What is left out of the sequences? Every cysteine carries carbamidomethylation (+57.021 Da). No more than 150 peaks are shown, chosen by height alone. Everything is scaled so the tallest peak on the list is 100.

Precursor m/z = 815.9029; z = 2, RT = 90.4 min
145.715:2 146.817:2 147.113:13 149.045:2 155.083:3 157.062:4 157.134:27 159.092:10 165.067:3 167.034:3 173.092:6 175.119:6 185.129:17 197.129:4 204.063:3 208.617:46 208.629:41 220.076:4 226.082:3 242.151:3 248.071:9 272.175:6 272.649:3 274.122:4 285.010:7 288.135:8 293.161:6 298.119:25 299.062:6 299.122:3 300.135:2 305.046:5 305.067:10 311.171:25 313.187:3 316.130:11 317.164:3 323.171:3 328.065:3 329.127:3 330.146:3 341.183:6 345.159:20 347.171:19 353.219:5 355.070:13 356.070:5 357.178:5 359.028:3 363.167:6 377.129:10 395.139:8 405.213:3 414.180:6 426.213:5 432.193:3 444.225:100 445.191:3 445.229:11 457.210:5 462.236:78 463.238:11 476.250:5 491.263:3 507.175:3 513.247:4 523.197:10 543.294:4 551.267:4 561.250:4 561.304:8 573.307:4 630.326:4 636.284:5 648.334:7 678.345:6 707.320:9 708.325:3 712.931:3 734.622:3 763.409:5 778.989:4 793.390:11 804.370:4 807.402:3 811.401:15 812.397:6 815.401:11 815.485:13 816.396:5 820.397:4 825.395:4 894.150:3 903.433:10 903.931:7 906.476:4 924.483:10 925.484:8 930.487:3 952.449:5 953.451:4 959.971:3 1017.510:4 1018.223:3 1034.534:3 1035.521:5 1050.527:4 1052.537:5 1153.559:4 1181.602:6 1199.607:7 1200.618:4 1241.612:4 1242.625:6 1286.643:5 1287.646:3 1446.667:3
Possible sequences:
1) ALCSFQIYSVPW(+31.99)K - 0.90
Modified residues: dioxidation on W12
Formula: C76H111N17O21S
Bonds covered: 10 of 12
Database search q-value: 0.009
Protein match: Cystatin-C (Cst3, P21460)
Protein positions: 115-127
Taxon: Mus musculus
What each peak is:
147.11 y_1
462.24 y_3
561.30 y_4
648.33 y_5
811.40 y_6
924.48 y_7
1052.54 y_8
1199.61 y_9
1286.64 y_10
1446.67 y_11
185.13 b_2
345.16 b_3
432.19 b_4
707.32 b_6
820.40 b_7
347.17 y_2-H2O
444.23 y_3-H2O
543.29 y_4-H2O
630.33 y_5-H2O
793.39 y_6-H2O
906.48 y_7-H2O
1034.53 y_8-H2O
1035.52 y_8-NH3
1181.60 y_9-H2O
414.18 b_4-H2O
561.25 b_5-H2O
157.13 a_2
317.16 a_3
363.17 int. SFQ
377.13 int. CSF-H2O
395.14 int. CSF
405.21 int. QIY
476.25 int. SFQI
523.20 int. CSFQ
159.09 imm W
445.23 y_3-H2O iso1
463.24 y_3 iso1
708.33 b_6 iso1
812.40 y_6 iso1
925.48 y_7 iso1
1200.62 y_9 iso1
1287.65 y_10 iso1

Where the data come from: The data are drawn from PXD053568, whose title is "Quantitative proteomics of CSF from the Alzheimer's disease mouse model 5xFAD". The sample originates from Mus musculus. The study tests how amyloid pathology in the 5xFAD Alzheimer's disease mouse model changes the cerebrospinal fluid proteome, using an improved CSF collection method. CSF from 7-month-old 5xFAD mice and wild-type littermates (n = 5 each) was analysed by label-free LC-MS/MS with both data-dependent and data-independent acquisition. Experimental condition: material: cerebrospinal fluid. Enzymatic digestion was performed using trypsin. Note that the data were acquired on Q Exactive HF with HCD fragmentation.